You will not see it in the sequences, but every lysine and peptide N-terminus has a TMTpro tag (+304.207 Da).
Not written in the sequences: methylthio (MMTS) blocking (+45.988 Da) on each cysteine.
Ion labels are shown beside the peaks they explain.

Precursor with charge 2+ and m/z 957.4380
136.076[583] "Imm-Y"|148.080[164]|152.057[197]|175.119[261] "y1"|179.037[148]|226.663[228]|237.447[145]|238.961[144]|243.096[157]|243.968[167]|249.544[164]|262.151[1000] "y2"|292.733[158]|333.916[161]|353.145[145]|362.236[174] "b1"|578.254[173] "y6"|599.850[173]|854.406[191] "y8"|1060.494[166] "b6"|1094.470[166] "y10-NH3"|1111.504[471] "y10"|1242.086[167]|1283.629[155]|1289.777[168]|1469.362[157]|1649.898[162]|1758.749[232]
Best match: GYYDQEIYGGSDSR [probable]
Modifications: only the fixed ones; Molecular formula: C77[13C]7H121N19[15N]2O30; Calculated monoisotopic mass: 1912.8764 Da; Backbone bonds with an ion: 6 of 13; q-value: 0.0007; Neutral mass: 1912.861 Da; Termini: one end was not made by the enzyme; Stretches of unproven order: Y2-D4, Q5-E6, I7-Y8, G9-D12

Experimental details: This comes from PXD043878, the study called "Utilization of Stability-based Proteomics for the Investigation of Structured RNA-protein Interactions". This sample is of Homo sapiens origin. Sample details: strain: LNCaP; material: nuclear lysate. Digestion of the proteins employed trypsin. Mass spectrometer Orbitrap Exploris 480, fragmentation HCD.